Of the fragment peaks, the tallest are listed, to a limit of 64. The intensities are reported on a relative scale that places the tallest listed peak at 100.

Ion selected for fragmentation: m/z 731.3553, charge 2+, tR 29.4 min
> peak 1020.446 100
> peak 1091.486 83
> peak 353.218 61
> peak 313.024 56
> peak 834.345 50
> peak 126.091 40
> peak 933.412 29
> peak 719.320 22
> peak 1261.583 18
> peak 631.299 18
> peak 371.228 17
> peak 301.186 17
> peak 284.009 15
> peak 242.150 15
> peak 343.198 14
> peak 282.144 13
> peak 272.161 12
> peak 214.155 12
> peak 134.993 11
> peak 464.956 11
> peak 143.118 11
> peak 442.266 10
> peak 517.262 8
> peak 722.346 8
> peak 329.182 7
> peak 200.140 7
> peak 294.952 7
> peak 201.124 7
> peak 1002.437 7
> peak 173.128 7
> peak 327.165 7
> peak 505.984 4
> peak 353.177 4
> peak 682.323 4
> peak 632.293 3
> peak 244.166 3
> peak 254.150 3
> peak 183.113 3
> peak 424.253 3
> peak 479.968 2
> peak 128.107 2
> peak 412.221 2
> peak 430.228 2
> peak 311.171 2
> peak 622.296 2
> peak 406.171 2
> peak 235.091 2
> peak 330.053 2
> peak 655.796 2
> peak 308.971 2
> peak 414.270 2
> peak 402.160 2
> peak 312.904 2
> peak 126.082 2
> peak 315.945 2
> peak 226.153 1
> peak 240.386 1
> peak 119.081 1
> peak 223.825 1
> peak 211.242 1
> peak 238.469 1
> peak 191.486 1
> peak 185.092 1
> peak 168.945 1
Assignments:
mz,ion
126.091,Imm-K(ac)-NH3
143.118,Imm-K(ac)
173.128,a2+
183.113,b2-H2O+
201.124,b2+
214.155,internal K[Acetyl]A-CO
226.153,y2-H2O+
242.150,internal K[Acetyl]A
244.166,y2+
254.150,internal TK[Acetyl]-H2O
272.161,internal TK[Acetyl]
301.186,y3+
311.171,internal K[Acetyl]AS-H2O
329.182,internal K[Acetyl]AS
343.198,internal TK[Acetyl]A
353.218,b3-H2O+
371.228,b3+
412.221,y4-H2O+
414.270,a4+
424.253,b4-H2O+
430.228,y4+
442.266,b4+
517.262,y5+
622.296,y12-H2O++
631.299,y12++
632.293,y6+
719.320,y7+
722.346,precursor-H2O++
834.345,y8+
933.412,y9+
1002.437,y10-H2O+
1020.446,y10+
1091.486,y11+
1261.583,y12+
Proposed sequence: VTK[Acetyl]ASVDSDSEGPK [0.99]
Error: -2.3 ppm
Intensity explained: 78%
Bonds covered: 11 of 13
From protein: Melanoma-associated antigen E1 (MAGEE1, Q9HCI5)
Protein positions: 438-451
Organism: Homo sapiens
Neutral mass: 1460.696 Da
Order not fixed by the main ion series: V1-T2, P13-K14

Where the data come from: The sample material stems from Homo sapiens. The digest was prepared with trypsin. The fragments were produced by HCD.